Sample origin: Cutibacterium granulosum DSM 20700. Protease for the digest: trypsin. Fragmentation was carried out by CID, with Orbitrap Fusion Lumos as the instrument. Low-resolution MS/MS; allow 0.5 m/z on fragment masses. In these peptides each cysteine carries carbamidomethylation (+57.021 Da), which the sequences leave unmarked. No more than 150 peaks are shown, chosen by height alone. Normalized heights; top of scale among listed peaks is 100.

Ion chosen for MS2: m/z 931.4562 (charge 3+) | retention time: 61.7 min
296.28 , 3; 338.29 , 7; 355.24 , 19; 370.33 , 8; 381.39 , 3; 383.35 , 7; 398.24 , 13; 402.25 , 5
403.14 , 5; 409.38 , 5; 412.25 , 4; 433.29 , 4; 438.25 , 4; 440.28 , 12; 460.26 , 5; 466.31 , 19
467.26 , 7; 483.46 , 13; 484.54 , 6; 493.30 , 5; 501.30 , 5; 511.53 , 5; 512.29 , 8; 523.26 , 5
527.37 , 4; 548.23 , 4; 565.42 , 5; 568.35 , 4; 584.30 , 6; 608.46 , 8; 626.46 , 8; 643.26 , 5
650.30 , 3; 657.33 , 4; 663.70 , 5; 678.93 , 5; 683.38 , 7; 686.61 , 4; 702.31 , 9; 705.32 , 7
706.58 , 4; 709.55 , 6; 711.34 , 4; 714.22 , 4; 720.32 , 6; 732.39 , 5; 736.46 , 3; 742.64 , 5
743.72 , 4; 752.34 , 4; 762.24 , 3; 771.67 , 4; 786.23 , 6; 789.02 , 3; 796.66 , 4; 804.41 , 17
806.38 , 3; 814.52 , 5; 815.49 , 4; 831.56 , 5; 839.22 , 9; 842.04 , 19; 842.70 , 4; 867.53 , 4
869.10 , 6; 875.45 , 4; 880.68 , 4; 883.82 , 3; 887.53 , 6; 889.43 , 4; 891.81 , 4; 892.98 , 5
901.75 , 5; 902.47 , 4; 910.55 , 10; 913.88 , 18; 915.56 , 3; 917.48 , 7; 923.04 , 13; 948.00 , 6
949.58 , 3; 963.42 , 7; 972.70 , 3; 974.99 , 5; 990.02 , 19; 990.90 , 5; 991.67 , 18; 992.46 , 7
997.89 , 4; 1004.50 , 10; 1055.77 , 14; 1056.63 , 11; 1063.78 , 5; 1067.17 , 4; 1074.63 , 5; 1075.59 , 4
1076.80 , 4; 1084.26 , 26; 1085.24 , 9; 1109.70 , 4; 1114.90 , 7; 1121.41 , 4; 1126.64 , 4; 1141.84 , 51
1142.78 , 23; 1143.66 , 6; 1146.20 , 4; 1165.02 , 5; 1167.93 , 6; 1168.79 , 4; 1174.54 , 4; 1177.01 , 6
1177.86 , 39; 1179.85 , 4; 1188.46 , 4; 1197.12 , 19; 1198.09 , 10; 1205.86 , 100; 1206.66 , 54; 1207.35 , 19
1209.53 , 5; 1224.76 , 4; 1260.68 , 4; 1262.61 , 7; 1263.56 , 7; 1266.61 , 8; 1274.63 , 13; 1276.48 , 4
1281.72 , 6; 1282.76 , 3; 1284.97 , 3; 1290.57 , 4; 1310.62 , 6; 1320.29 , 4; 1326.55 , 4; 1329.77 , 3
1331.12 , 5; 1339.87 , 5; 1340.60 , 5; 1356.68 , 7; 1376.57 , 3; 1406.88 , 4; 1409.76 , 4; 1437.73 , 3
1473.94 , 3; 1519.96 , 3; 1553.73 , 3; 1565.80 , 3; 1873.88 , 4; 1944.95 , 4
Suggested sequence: LGVIGAN[Deamidated]GMIEADIYGNVNSTHVM[Oxidation]GSR, probability 98%
Mods: deamidation on N7 and oxidation on M24
Molecular formula: C117H190N34O41S2
Share of listed intensity explained: 32%
Bond coverage: 12 of 26
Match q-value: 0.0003
Residues the ladder does not order: L1-V3, I10-I14, G16-V18, N19-T21, H22-V23, M24-R27
Peak labels: 355.24: a4, 383.35: b4, 440.28: b5, 466.31: y4, 467.26: y4 M+1, 493.30: b6-H2O, 626.46: b7, 683.38: b8, 702.31: y6, 804.41: y23+++, 814.52: b9, 842.04: y24+++, 910.55: b10-NH3, 990.02: y18++, 1004.50: y9, 1055.77: y19++, 1084.26: y20++, 1141.84: y21++, 1205.86: y23++, 1274.63: y12, 1437.73: y13